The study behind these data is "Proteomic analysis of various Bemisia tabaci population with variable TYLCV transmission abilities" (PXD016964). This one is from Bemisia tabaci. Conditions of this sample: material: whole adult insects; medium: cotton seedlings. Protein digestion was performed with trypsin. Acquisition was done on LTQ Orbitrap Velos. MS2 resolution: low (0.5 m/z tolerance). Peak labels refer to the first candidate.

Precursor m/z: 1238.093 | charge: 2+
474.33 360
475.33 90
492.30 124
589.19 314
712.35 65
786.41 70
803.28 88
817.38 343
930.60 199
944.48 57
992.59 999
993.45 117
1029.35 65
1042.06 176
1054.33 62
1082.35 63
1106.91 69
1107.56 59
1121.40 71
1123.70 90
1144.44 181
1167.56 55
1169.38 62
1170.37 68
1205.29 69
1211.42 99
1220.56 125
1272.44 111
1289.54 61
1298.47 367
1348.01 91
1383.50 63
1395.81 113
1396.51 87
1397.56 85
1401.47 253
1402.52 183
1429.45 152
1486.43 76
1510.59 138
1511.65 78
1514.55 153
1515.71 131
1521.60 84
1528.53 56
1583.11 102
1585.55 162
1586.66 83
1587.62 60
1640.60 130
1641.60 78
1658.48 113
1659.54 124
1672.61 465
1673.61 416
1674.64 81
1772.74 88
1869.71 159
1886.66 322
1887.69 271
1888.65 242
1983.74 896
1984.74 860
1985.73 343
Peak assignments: 474.33 y4, 475.33 y4 13C, 492.30 b4, 589.19 y5 or b5, 803.28 b7, 817.38 y7, 992.59 y18++, 1029.35 y9, 1042.06 y19++, 1123.70 y20++, 1144.44 y10, 1272.44 y11, 1383.50 y12-H2O, 1401.47 y12, 1402.52 y12 13C, 1429.45 b13-NH3, 1514.55 y13, 1515.71 y13 13C, 1528.53 b14-NH3, 1585.55 y14, 1586.66 y14 13C, 1640.60 b15-H2O, 1658.48 b15, 1659.54 b15 13C, 1672.61 y15, 1673.61 y15 13C, 1869.71 b17-NH3 or y17-NH3, 1886.66 y17 or b17, 1983.74 y18, 1984.74 y18 13C
Peptide: DNYVPDVSALEQDVIEVDPETK
Assignment confidence: 99%
Molecular formula: C107H167N25O42
Cleavages seen: 12 of 21
From protein: Small ribosomal subunit protein eS17 (BEMITA_LOCUS12639, A0A9P0F8M0)
Observed mass: 2474.171 Da